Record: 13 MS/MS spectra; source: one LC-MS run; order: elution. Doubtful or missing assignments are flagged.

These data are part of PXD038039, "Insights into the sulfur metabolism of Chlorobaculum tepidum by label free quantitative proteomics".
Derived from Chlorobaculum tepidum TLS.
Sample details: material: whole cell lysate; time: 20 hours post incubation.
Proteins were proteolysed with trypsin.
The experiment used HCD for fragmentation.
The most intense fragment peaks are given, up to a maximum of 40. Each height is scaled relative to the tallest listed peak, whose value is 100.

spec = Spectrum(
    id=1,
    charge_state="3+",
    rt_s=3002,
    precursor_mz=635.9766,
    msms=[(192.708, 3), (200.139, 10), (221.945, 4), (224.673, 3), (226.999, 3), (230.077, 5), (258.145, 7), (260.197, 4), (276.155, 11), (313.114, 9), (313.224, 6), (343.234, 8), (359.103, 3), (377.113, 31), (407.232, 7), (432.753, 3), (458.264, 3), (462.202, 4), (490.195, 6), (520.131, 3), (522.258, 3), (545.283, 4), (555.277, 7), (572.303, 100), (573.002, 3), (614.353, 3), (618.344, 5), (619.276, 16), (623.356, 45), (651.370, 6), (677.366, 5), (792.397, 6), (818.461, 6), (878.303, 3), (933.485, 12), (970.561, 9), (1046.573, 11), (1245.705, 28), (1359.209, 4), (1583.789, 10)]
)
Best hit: no reliable match
Observed mass: 1904.908 Da

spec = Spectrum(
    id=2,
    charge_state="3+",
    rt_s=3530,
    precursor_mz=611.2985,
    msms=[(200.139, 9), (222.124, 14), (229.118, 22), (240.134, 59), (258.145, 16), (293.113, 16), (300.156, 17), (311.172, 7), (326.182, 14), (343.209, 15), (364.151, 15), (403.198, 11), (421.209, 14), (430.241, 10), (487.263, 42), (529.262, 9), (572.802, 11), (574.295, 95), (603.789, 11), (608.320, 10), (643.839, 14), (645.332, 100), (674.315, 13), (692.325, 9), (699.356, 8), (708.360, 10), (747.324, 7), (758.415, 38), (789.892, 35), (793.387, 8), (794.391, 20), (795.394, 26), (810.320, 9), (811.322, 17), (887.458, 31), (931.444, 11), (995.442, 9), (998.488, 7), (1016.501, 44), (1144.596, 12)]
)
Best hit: unknown
Observed mass: 1830.874 Da

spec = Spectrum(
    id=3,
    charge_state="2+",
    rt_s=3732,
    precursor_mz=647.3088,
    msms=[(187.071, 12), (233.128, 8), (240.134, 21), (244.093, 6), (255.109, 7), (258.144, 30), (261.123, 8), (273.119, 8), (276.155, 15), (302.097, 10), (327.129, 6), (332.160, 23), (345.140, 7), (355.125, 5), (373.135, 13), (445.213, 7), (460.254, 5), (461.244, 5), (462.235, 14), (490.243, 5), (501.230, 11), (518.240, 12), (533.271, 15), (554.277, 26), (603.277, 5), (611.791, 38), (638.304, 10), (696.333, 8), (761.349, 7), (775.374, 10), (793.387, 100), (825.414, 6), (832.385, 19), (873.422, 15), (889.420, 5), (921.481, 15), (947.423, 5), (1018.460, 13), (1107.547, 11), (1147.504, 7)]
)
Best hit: no confident match
Observed mass: 1292.603 Da

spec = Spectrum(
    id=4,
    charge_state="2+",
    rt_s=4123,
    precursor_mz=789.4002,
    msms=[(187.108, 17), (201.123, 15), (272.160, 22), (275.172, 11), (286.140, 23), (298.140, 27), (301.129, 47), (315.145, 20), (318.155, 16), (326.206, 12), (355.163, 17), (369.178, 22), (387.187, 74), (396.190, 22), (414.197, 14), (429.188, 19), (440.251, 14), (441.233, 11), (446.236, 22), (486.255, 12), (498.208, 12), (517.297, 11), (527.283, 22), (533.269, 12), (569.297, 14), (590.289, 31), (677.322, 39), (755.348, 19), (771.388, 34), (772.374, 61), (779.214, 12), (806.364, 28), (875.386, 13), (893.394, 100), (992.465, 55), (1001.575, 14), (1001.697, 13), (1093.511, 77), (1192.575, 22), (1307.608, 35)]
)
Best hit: not identified
Observed mass: 1576.786 Da
Some peaks fit a peptide that may have been co-isolated: TGIDVTVSESGSGNGAK, charge 2, m/z 789.88; its peaks: 272.160 [b3], 275.172 [y3], 387.187 [b4], 446.236 [y5], 486.255 [b5], 533.269 [y6], 590.289 [y7], 677.322 [y8], 806.364 [y9], 893.394 [y10], 992.465 [y11], 1093.511 [y12], 1192.575 [y13], 1307.608 [y14]

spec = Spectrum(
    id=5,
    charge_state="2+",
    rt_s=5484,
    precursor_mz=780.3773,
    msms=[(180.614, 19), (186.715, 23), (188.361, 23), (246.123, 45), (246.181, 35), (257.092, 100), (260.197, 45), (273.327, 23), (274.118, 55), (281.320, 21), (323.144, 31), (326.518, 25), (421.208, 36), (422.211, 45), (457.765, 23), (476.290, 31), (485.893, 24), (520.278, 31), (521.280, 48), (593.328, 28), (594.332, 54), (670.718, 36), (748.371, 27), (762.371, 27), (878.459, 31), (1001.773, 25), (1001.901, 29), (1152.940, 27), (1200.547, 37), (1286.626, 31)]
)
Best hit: not identified
Observed mass: 1558.740 Da

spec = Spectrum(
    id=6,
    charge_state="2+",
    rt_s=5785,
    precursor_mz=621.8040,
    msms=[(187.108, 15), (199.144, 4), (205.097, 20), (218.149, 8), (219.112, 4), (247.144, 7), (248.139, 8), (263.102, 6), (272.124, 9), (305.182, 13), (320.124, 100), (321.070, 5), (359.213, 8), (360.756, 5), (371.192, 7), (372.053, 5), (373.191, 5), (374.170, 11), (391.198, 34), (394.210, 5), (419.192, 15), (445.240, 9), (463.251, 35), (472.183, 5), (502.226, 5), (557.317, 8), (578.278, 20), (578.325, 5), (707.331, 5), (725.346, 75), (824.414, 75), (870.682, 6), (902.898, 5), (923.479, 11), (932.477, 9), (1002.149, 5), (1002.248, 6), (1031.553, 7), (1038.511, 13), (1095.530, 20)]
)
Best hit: none found
Observed mass: 1241.593 Da

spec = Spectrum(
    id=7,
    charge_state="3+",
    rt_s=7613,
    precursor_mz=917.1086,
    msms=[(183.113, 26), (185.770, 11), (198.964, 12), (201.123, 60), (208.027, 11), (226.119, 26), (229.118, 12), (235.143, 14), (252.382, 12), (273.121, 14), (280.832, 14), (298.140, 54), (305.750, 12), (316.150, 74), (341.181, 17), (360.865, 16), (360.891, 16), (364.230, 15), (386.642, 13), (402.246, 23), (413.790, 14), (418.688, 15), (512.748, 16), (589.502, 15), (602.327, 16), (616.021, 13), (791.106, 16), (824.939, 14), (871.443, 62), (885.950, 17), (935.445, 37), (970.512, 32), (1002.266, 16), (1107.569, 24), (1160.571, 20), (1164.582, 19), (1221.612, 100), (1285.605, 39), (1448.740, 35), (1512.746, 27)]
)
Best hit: not identified
Observed mass: 2748.304 Da
Some peaks fit a peptide that may have been co-isolated: VTDIDGNTYGTVNIGGHVWM(+15.99)AENLR, charge 3, m/z 916.77; its peaks: 201.123 [b2], 316.150 [b3], 402.246 [y3], 602.327 [y5], 935.445 [y7], 1285.605 [y11], 1512.746 [y13]

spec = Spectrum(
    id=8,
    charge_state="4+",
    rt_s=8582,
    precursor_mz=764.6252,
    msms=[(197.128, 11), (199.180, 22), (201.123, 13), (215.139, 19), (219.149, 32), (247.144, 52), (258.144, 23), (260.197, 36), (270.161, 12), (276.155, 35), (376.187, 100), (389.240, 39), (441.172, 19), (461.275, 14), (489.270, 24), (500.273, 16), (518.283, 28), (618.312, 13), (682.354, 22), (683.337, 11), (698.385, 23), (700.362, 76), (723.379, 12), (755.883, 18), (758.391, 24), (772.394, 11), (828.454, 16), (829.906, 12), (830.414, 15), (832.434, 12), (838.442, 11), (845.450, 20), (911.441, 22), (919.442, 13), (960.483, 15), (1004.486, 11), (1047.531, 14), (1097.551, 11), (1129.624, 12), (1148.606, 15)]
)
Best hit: unassigned
Observed mass: 3054.472 Da
Some peaks fit a peptide that may have been co-isolated: VKGEIGNFMAWYDYNHTTVKPGGNDIK, charge 4, m/z 764.37; its peaks: 260.197 [y2], 489.270 [y4], 698.385 [b7], 700.362 [y7], 828.454 [y8], 845.450 [b8], 1047.531 [b10], 1129.624 [y11]

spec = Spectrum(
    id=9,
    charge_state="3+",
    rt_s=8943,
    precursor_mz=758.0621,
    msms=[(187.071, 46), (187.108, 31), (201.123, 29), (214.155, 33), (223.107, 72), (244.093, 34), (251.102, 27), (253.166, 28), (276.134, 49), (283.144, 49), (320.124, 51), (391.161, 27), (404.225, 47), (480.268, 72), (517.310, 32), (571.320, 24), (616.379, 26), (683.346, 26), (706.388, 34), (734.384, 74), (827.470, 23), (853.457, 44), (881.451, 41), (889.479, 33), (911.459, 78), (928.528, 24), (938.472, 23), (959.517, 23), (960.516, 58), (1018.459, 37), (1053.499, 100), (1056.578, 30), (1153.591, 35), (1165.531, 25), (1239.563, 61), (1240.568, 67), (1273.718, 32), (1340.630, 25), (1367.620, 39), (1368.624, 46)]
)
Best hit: VEDFIELGDLM(+15.99)VRDALHRK (0.40)
Observed mass: 2271.164 Da
Peak annotations: 571.320 [y9(2+)], 1018.459 [b9], 201.123 [a2]
Probably mixed in: RPDLNSIDLEGATQM(+15.99)VIGTAR, charge 3, m/z 758.39; its peaks: 404.225 [y4], 517.310 [y5], 616.379 [y6], 683.346 [b6], 911.459 [b8], 1153.591 [b10]

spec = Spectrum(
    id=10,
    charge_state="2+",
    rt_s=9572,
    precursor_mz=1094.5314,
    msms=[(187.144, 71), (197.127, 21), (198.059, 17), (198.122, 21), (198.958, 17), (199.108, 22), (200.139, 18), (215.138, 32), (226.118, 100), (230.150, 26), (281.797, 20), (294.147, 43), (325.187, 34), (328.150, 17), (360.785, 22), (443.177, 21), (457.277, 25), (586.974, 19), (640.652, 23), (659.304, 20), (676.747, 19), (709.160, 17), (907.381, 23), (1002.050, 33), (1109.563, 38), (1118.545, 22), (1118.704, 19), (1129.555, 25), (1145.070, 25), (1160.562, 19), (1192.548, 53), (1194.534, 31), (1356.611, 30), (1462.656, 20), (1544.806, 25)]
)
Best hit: no peptide assigned
Observed mass: 2187.048 Da

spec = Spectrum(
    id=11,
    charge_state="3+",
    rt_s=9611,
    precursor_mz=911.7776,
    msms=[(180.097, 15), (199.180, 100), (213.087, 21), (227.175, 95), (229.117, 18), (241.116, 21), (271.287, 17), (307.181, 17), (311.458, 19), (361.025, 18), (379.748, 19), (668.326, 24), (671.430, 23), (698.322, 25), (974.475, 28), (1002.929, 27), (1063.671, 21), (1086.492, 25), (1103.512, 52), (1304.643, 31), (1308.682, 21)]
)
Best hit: no reliable match
Observed mass: 2732.311 Da

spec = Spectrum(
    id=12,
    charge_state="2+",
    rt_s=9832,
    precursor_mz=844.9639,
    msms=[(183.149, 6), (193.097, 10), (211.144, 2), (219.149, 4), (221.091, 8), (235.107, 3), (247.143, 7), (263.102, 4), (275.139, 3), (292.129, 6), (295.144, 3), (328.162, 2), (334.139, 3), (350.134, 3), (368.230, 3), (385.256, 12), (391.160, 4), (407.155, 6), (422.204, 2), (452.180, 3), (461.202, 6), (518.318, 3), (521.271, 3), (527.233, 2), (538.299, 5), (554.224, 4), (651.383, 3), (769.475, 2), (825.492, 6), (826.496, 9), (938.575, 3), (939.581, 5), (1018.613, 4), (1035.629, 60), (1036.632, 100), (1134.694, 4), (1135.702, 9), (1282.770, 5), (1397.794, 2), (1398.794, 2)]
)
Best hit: GYADFVPLGGNVIPLR isolated at M+1 (0.90)
Mods: none | Observed mass: 1687.913 Da (M+1 peak) | Order not fixed by the main ion series: G1-Y2, G9-I13, P14-R16
Peak annotations: 385.256 [y3], 825.492 [y8], 938.575 [y9], 1035.629 [y10], 518.318 [y10(2+)], 1134.694 [y11], 221.091 [b2], 292.129 [b3], 407.155 [b4], 554.224 [b5], 368.230 [y3-17], 193.097 [a2], 328.162 [GGNV internal], 334.139 [ADF internal], 350.134 [YAD internal], 538.299 [PLGGNV internal], 826.496 [y8+i], 939.581 [y9+i], 1036.632 [y10+i], 1135.702 [y11+i]

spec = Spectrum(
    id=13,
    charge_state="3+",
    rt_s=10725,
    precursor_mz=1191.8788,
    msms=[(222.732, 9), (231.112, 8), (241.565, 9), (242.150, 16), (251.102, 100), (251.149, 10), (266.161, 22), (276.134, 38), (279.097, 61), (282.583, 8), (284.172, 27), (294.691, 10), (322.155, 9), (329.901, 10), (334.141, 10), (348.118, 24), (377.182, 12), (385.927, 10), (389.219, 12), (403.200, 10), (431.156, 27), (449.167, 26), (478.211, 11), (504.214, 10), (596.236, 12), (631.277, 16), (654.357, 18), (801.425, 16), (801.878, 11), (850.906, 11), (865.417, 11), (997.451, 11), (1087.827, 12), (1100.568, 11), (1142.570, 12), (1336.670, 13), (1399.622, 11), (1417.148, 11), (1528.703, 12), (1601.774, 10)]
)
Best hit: unidentified
Observed mass: 3572.615 Da